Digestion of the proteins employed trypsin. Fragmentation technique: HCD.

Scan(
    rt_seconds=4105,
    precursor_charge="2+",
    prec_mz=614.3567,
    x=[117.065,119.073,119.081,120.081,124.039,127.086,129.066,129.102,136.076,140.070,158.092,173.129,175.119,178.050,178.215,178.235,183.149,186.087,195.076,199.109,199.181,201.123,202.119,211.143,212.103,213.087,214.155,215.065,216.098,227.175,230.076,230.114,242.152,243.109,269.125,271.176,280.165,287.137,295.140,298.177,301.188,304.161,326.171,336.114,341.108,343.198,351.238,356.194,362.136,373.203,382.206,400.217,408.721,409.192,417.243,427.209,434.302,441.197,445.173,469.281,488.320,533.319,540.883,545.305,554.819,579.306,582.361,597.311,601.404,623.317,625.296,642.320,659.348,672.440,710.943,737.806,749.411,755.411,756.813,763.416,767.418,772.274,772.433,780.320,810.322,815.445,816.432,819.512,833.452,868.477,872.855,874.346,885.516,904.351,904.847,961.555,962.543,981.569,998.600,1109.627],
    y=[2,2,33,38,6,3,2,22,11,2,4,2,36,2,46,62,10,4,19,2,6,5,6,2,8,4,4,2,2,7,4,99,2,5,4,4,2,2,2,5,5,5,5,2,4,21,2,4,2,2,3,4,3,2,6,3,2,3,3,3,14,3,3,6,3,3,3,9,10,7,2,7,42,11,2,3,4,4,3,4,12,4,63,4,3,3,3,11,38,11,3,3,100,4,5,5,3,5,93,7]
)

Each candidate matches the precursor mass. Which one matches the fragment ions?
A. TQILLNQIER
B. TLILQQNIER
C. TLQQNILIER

Choose A, TQILLNQIER.

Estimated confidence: firm, 99%
Fragment annotation: 175.119: y1 +R; 304.161: y2 +E; 417.243: y3 +I; 545.305: y4 +Q; 659.348: y5 +N; 772.433: y6 +L; 885.516: y7 +L; 998.600: y8 +I; 230.114: b2 +TQ; 343.198: b3 +I; 158.092: y1-NH3; 287.137: y2-NH3; 400.217: y3-NH3; 642.320: y5-NH3; 755.411: y6-NH3; 981.569: y8-NH3; 1109.627: y9-NH3; 212.103: b2-H2O; 213.087: b2-NH3; 326.171: b3-NH3; 202.119: a2; 199.181: int(IL-CO); 214.155: int(QI-CO); 227.175: int(IL); 242.152: int(QI); 243.109: int(NQ); 356.194: int(LNQ); 469.281: int(LLNQ)